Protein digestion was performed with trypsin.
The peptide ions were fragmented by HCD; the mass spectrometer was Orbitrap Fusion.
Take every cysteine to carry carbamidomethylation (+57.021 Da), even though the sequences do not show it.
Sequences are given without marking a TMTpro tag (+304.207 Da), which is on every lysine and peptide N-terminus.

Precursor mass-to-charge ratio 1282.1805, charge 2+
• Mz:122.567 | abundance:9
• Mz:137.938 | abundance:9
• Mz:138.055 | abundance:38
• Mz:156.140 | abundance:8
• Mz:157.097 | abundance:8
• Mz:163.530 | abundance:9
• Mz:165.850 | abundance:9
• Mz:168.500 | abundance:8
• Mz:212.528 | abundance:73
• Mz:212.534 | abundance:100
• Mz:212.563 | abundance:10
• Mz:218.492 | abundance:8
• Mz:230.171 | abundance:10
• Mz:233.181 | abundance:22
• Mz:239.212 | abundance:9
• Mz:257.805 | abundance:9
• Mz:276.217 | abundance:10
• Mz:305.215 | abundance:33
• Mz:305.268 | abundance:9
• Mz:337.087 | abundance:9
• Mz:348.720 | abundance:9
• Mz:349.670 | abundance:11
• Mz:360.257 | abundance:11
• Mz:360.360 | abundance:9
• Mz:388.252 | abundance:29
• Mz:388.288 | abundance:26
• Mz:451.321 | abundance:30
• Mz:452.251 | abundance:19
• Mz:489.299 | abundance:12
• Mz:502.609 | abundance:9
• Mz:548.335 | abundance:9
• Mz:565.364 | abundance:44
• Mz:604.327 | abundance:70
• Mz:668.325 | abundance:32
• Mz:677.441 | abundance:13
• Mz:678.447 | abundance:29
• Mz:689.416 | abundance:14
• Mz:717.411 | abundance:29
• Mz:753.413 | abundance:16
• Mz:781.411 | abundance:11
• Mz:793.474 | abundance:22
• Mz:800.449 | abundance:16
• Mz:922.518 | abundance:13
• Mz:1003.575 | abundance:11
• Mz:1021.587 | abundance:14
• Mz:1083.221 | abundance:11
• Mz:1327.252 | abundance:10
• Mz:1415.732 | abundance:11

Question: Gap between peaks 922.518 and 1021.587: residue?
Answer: The observed gap, 99.069, agrees with the residue mass of valine (V), 99.068.

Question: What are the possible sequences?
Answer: M[+15.9949]TDIM[+15.9949]TEGITIVEDINK (99%)

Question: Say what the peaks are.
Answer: 305.215 = tag ion; 451.321 = y1; 452.251 = b1; 489.299 = b2-CH4SO; 548.335 = y2-NH3; 565.364 = y2; 604.327 = b3-CH4SO; 668.325 = b3; 678.447 = y3; 717.411 = b4-CH4SO; 753.413 = a4; 781.411 = b4; 793.474 = y4; 922.518 = y5; 1003.575 = y6-H2O; 1021.587 = y6

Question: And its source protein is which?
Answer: Syntaxin-binding protein 1 (Stxbp1, P61765), residues 47 to 63.

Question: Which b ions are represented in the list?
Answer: b1, b3 and b4.